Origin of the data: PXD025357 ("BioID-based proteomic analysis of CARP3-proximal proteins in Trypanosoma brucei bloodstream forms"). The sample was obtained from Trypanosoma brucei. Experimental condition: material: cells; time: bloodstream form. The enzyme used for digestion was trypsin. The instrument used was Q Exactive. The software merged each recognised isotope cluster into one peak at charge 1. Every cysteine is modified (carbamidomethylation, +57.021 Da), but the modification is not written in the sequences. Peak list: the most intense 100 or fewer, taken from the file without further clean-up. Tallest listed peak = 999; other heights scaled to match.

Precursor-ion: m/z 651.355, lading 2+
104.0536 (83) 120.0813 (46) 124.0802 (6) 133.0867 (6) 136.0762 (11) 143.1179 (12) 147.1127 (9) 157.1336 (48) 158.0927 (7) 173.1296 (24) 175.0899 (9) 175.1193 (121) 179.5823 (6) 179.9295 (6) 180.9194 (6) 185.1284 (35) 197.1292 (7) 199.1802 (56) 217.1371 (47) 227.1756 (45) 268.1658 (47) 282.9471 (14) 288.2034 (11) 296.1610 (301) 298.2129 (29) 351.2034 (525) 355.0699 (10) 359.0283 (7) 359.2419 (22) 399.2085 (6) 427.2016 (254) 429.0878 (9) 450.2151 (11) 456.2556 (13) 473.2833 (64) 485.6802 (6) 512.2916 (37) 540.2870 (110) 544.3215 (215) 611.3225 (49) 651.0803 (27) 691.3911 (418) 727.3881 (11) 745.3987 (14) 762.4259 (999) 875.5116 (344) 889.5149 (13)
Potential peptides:
1. [Gln->pyro-Glu]-QLAMIAFANALR (99%)
Molecular formula: C59H96N16O15S; Backbone bonds with an ion: 9 of 11; Protein: CCT-beta (Tb11.42.0003, Q386W9); Protein positions: 432-443; Species: Trypanosoma brucei; Neutral mass: 1300.695 Da
Assignments: 104.05 imm(M); 120.08 imm(F); 157.13 int. LA-28; 158.09 y1-17; 175.12 y1; 185.13 int. LA; 197.13 a2; 268.17 a3; 288.20 y2; 296.16 b3; 359.24 y3; 399.21 a4; 427.20 b4; 456.26 y4-17; 473.28 y4; 512.29 a5; 540.29 b5; 544.32 y5; 611.32 b6; 691.39 y6; 745.40 y7-17; 762.43 y7; 875.51 y8